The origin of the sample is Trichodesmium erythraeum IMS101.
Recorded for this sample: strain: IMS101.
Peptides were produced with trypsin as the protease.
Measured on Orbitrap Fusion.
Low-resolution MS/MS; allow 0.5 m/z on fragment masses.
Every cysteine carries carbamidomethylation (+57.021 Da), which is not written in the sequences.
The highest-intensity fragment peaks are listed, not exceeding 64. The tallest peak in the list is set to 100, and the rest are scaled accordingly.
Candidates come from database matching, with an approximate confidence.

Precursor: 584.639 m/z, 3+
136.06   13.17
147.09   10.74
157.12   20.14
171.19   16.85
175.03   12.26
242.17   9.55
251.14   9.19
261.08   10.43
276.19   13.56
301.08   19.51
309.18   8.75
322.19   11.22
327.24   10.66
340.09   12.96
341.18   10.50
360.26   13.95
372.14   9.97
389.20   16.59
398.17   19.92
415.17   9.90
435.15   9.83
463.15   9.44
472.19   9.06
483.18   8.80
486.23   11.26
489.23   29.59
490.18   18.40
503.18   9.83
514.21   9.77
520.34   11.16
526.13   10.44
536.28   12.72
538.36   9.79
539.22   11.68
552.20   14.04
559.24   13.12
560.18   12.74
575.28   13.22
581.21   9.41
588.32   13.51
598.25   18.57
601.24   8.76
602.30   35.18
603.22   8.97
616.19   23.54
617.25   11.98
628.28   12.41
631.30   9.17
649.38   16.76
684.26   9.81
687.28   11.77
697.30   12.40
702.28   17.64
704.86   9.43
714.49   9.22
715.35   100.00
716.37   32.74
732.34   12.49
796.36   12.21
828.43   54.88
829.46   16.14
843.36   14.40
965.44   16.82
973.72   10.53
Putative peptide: NPDEFAIHLLLEGGAR, 99%
Protein match: Uncharacterized protein (Tery_2876, Q110M5)
Species: Trichodesmium erythraeum
Observed mass: 1750.895 Da
Annotated peaks:
- y7, 715.35
- y8, 828.43
- y6, 602.30
- y7 M+1, 716.37
- y5, 489.23
- y9, 965.44
- y8 M+1, 829.46
- y4, 360.26
- b12^2 or y7-H2O, 697.30
- y1, 175.03
- b8^2, 463.15
- y5-NH3, 472.19
- y9^2, 483.18